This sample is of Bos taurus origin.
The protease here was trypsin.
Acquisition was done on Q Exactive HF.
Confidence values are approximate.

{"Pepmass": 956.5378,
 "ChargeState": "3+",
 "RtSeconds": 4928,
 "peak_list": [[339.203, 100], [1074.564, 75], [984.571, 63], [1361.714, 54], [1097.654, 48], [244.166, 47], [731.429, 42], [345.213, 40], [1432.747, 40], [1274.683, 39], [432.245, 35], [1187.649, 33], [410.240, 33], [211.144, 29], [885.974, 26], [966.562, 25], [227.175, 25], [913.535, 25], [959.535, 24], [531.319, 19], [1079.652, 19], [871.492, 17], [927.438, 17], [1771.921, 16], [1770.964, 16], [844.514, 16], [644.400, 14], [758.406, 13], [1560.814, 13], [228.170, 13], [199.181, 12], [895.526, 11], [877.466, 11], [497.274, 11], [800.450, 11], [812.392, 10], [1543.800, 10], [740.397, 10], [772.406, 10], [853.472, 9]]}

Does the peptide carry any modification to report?
The answer is no.

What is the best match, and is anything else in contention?
ILLSQTTGVAIPLQASSLDDISLVSTPK (confidence 99%)

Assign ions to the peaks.
y2 at 244.166, y3 at 345.213, y4 at 432.245, y6 at 644.400, y7 at 731.429, y8 at 844.514, y9 at 959.535, y10 at 1074.564, y11 at 1187.649, y12 at 1274.683, y13 at 1361.714, y14 at 1432.747, y15 at 1560.814, y17++ at 885.974, b2 at 227.175, b9 at 913.535, b10 at 984.571, b11 at 1097.654, y17-NH3++ at 877.466, b9-H2O at 895.526, b10-H2O at 966.562, b11-H2O at 1079.652, a2 at 199.181, internal IP at 211.144, internal PLQ at 339.203, internal PLQA at 410.240, internal PLQAS at 497.274

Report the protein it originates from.
Nucleoprotein TPR (TPR, A0AAA9T4R9), residues 692 to 719.

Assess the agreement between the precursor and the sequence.
The error is +0.4 ppm relative to the theoretical m/z of 956.5374.

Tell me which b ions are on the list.
b2, b9, b10 and b11.

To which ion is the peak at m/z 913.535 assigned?
The signal at m/z 913.535 corresponds to b9, namely the first 9 residues (ILLSQTTGV), charge 1+.